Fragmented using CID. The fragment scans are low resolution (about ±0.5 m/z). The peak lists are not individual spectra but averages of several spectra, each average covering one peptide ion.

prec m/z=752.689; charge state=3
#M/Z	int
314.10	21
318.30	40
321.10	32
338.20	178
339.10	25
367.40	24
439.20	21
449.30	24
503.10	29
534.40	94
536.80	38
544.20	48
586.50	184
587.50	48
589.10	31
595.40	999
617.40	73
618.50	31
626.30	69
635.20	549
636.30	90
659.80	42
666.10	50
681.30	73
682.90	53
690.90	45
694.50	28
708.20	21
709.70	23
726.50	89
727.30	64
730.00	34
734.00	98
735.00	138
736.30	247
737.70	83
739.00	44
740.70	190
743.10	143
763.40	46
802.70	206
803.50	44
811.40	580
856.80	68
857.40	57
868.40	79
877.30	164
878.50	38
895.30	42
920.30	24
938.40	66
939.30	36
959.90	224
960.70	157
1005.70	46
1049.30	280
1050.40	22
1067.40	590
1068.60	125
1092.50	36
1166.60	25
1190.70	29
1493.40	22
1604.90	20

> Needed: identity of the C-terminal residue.
R, arginine.

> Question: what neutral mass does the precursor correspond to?
The calculation (m/z − 1.00728) × 3 returns 2255.045 Da.

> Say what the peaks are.
338.20 -> y2 +YR, 635.20 -> y5 +PAE, 318.30 -> y5 2+, 763.40 -> y6 +Q, 877.30 -> y7 +N, 439.20 -> y7 2+, 1092.50 -> y9 +SQ, 595.40 -> y10 2+ +P, 659.80 -> y11 2+ +E, 856.80 -> y15 2+, 544.20 -> b4, 938.40 -> b8, 1067.40 -> b9 +E, 534.40 -> b9 2+, 626.30 -> b11 2+ +PS, 811.40 -> b14 2+ +QNQ, 895.30 -> b16 2+ +PA, 959.90 -> b17 2+ +E, 736.30 -> b6-H2O, 920.30 -> b8-H2O, 1049.30 -> b9-H2O, 681.30 -> b12-H2O 2+, 586.50 -> y10-H2O 2+ or y10-NH3 2+, 743.10 -> y13-H2O 2+ or y13-NH3 2+, 802.70 -> b14-H2O 2+ or b14-NH3 2+, 636.30 -> y5 isotope, 939.30 -> b8 isotope, 1068.60 -> b9 isotope

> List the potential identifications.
{"EEERPLPSEPSQNQPAEYR": "secure"}

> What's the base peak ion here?
What appears at m/z 595.40 is y10 2+, namely the last 10 residues (PSQNQPAEYR), charge 2+.